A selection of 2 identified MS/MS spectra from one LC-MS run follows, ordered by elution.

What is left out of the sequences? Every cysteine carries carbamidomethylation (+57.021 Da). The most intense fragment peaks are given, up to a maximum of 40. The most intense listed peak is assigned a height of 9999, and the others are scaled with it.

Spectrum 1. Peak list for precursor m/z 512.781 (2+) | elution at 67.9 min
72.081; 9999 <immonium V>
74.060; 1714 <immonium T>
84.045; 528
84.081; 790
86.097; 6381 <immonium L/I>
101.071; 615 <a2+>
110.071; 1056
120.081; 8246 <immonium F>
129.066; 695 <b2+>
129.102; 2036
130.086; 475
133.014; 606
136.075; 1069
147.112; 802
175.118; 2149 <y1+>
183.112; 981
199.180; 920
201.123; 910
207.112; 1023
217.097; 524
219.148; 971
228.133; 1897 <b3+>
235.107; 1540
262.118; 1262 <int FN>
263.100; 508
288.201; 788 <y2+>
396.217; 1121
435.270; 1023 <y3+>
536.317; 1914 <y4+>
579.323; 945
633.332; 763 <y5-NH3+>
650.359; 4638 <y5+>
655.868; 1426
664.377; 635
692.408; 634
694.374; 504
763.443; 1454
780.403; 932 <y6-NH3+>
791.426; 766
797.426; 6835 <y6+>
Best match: AGVFNTFLR
Conf.: 99%

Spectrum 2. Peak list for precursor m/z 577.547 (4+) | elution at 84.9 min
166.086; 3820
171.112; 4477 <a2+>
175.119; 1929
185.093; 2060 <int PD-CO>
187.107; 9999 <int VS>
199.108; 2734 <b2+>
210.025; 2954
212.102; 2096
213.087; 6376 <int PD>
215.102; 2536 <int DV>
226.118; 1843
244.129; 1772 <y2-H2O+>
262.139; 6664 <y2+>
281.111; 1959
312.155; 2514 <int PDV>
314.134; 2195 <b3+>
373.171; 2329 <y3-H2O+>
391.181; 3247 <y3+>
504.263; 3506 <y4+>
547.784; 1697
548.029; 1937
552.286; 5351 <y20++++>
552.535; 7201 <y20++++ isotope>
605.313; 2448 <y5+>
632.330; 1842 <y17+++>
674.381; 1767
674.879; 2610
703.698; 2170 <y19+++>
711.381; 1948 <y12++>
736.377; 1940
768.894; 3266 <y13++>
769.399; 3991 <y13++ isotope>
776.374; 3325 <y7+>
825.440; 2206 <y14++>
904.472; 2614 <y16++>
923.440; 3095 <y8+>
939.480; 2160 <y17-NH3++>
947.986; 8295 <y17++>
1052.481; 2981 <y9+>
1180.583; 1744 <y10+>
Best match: TPDVSSALDKLKEFGNTLEDK
Conf.: 99%

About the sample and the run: Sample source (organism): Homo sapiens. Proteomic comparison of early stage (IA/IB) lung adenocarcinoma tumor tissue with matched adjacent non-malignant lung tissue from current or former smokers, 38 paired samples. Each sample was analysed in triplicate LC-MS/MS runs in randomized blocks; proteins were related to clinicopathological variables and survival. Experimental condition: material: lung tissue; clinical group: lung adenocarcinoma tumor; method: nanoLC-MS/MS, Q Exactive Plus, data-dependent, label-free. MS2 fragmentation method: HCD.